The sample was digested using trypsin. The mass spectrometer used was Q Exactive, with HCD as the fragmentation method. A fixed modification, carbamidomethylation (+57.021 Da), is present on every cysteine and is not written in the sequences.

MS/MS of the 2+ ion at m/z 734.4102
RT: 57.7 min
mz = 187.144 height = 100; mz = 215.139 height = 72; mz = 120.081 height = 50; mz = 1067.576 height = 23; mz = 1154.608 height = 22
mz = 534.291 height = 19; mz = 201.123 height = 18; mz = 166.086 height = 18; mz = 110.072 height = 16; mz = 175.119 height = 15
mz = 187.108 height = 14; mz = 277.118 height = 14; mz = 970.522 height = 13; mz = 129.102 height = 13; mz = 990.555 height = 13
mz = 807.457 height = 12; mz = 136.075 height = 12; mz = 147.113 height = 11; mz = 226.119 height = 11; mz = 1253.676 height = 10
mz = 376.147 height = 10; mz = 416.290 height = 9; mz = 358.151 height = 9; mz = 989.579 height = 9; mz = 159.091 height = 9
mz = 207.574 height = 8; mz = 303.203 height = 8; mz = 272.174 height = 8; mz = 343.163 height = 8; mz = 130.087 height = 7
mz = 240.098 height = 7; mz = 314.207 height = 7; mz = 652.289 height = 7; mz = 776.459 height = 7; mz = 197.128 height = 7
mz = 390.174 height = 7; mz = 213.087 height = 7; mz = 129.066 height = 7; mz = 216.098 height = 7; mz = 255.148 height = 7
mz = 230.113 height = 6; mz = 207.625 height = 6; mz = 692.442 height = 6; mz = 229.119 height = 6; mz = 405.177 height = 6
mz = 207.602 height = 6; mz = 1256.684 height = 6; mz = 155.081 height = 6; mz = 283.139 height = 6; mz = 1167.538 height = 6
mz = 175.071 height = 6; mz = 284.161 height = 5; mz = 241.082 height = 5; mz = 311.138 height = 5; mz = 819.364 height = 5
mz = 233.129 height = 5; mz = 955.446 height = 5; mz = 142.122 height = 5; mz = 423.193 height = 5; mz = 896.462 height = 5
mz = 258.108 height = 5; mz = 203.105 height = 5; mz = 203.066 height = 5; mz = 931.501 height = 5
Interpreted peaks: {"147.11": "y1", "303.20": "y3", "416.29": "y4", "807.46": "y7", "970.52": "y8", "1067.58": "y9", "534.29": "y9 2+", "1154.61": "y10", "1253.68": "y11", "215.14": "b2", "314.21": "b3", "129.10": "y1-H2O", "130.09": "y1-NH3", "197.13": "b2-H2O", "187.14": "a2", "187.11": "int. VS", "284.16": "int. VSP", "376.15": "int. PYD", "136.08": "Y immonium"}
Candidate: TLVSPYDYLIGVK
Assignment confidence: near certain
Molecular formula: C70H110N14O20; Share of listed intensity explained: 49%; Cleavages seen: 8 of 12; Precursor neutral mass: 1466.806 Da; Stretches of unproven order: T1-L2, D7-L9, G11-V12